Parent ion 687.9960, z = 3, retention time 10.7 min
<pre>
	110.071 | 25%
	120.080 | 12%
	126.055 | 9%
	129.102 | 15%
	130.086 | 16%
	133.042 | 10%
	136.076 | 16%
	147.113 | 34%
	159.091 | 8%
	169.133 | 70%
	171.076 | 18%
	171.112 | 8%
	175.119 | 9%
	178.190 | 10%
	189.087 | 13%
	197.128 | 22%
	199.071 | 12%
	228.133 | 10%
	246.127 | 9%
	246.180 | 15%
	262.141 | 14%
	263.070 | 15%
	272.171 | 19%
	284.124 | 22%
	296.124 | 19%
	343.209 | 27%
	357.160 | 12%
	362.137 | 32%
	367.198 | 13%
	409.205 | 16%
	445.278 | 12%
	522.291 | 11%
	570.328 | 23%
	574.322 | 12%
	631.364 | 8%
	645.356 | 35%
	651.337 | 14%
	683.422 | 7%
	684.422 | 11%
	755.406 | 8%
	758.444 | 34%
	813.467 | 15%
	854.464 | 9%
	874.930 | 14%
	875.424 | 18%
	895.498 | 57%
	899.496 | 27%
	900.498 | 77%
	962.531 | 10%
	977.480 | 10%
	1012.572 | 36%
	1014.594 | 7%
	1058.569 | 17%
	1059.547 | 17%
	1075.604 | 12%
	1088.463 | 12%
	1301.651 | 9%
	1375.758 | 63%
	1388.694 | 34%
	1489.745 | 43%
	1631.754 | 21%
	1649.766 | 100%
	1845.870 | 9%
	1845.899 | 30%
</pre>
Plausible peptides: {"ESPVC(cam)TSGWYHLAEAQVK": "99%"}
Elemental formula: C91H136N24O29S
Observed mass: 2060.966 Da
Residues whose order the peaks leave open: E1-S2, G8-W9, A15-Q16
Ion assignments: 110.071 imm. H | 129.102 y1-H2O | 130.086 y1-NH3 | 133.042 imm. C(cam) | 136.076 imm. Y | 147.113 y1 | 159.091 imm. W | 169.133 internal PV-CO | 189.087 a2 | 197.128 internal PV | 199.071 b2-H2O | 228.133 internal QV | 246.180 y2 | 296.124 b3-H2O | 357.160 internal PVC(cam) | 445.278 y4 | 574.322 y5 | 645.356 y6 | 651.337 y11++ | 758.444 y7 | 874.930 y15++ | 875.424 y15++ M+1 | 895.498 y8 | 1058.569 y9 | 1301.651 y11 | 1388.694 y12 | 1489.745 y13 | 1631.754 y14-H2O | 1649.766 y14 | 1845.899 y16

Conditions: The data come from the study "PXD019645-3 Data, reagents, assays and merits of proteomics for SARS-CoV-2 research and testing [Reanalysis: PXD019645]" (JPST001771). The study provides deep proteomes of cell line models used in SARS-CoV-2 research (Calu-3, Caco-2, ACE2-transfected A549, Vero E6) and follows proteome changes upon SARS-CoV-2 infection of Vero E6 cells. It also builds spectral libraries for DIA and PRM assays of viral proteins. Sample details: material: cells. Protease for the digest: trypsin. Instrument used: Orbitrap Fusion Lumos.